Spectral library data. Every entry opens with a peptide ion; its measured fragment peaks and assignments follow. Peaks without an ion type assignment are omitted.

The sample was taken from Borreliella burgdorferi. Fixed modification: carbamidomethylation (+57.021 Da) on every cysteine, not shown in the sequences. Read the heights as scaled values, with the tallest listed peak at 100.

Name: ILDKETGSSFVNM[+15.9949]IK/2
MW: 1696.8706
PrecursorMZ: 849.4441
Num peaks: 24
129.102 100 y1-H2O
147.113 22 y1
199.181 63 a2
227.176 24 b2
260.198 15 y2
342.204 20 b3
355.162 15 int. DKE-H2O
373.173 20 int. DKE
407.234 18 y3
457.278 31 y4-CH4SO
521.277 41 y4
581.331 26 b5-H2O
599.342 44 b5
620.346 15 y5
700.389 14 b6
877.481 14 y8-CH4SO
934.502 45 y9-CH4SO
998.501 36 y9
1035.550 74 y10-CH4SO
1099.547 59 y10
1164.592 56 y11-CH4SO
1228.589 35 y11
1292.677 13 y12-CH4SO
1407.715 19 y13-CH4SO
P(correct): 99%

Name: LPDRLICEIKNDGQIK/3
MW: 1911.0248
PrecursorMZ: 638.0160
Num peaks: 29
129.102 82 y1-H2O
130.086 22 y1-NH3
133.043 9 Imm-C(cam)
147.113 37 y1
260.197 16 y2
401.725 14 y7++
415.157 13 int. NDGQ
445.278 22 y4
458.266 9 y8++
560.304 9 y5
595.357 17 b5
600.325 27 y15+++
632.343 9 prec-NH3+++
656.338 12 y6-H2O
674.348 56 y6
708.442 21 b6
734.378 9 b12++
802.443 48 y7
818.416 12 b14-NH3++
826.927 19 b14++
851.452 9 y14++
868.471 8 b7
891.470 12 y15-NH3++
899.979 54 y15++
915.526 13 y8
969.521 27 a8
997.515 100 b8
1082.605 19 a9
1110.600 46 b9
P(correct): 99%

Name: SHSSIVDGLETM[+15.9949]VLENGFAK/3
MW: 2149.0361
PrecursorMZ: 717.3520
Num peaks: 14
110.071 51 Imm-H
120.081 98 Imm-F
129.102 100 y1-H2O
130.086 23 y1-NH3
147.113 49 y1
225.099 27 b2
536.283 18 y5
665.326 25 y6
778.410 52 y7
783.364 41 b8
877.479 30 y8
896.447 22 b9
1025.489 16 b10
1126.546 16 b11
P(correct): 99%